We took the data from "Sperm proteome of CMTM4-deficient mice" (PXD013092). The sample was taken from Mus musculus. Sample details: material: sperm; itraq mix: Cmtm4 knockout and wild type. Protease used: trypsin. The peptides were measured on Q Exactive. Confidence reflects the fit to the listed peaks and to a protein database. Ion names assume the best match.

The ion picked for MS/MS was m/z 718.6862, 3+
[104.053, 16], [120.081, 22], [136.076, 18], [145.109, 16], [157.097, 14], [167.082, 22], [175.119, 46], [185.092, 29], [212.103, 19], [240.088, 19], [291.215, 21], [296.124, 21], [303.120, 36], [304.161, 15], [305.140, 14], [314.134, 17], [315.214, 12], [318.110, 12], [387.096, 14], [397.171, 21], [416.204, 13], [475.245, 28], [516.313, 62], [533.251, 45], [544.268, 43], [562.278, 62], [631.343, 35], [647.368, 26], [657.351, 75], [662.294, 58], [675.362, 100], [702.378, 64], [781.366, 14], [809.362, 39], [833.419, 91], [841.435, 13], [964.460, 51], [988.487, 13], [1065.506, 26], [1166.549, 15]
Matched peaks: 175.119 = y1; 304.161 = y2; 516.313 = y4; 631.343 = y5; 702.378 = y6; 833.419 = y7; 964.460 = y8; 1065.506 = y9; 533.251 = y9++; 1166.549 = y10; 315.214 = b2; 475.245 = b3; 562.278 = b4; 675.362 = b5; 988.487 = b8; 544.268 = b4-H2O; 657.351 = b5-H2O; 841.435 = b7-H2O; 647.368 = a5; 157.097 = int. PS-CO; 167.082 = int. PS-H2O; 185.092 = int. PS; 296.124 = int. PSE-H2O; 314.134 = int. PSE; 318.110 = int. MAD; 104.053 = imm M; 145.109 = intact tag
Best hit: [iTRAQ4plex]-GLC[Carbamidomethyl]SLPSETTMMADIVER
Estimated confidence: 99%
Mods: an iTRAQ 4-plex tag on the N-terminus and carbamidomethylation on C3
Chemical formula: C86[13C]3H152N23[15N]O31S3
Mass error: +3.7 ppm
Share of listed intensity explained: 76%
Bonds covered: 13 of 17
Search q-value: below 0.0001
Taxon: Mus musculus
Residues the ladder does not order: G1-L2, P6-E8, I15-V16